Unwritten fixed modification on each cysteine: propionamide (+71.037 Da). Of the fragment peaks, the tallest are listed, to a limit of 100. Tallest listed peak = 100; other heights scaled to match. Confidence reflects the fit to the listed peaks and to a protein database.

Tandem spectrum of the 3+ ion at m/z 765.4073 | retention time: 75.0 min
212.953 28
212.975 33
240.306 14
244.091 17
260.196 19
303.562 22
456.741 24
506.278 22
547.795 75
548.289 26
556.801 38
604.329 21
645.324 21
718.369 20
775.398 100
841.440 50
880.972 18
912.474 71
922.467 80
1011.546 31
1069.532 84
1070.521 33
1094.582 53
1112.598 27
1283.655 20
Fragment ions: 260.196 is y2 +LK | 718.369 is y7 | 775.398 is y8 +G | 922.467 is y9 +F | 1069.532 is y10 +F | 1283.655 is y12 +TI | 645.324 is b7 | 841.440 is b9 +PV | 912.474 is b10 +A | 456.741 is b10^2 | 1011.546 is b11 +V | 506.278 is b11^2 | 1112.598 is b12 +T | 556.801 is b12^2 | 1094.582 is b12-18 | 547.795 is b12-18^2 | 548.289 is b12-17^2 | 604.329 is b13-18^2
First choice: KGSGLDSPVAVTIFFGANDSALK
Estimated confidence: 90%
Modified residues: none; Chemical formula: C103H164N26O33; Error: +2.0 ppm; Backbone bonds with an ion: 10 of 22; From protein: Isoamyl acetate-hydrolyzing esterase 1 homolog (IAH1, Q3SZ16); Measured neutral mass: 2293.200 Da

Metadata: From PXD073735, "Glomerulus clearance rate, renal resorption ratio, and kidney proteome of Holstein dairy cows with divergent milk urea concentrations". Species of origin: Bos taurus. The enzyme used for digestion was trypsin. Instrument | Q Exactive HF.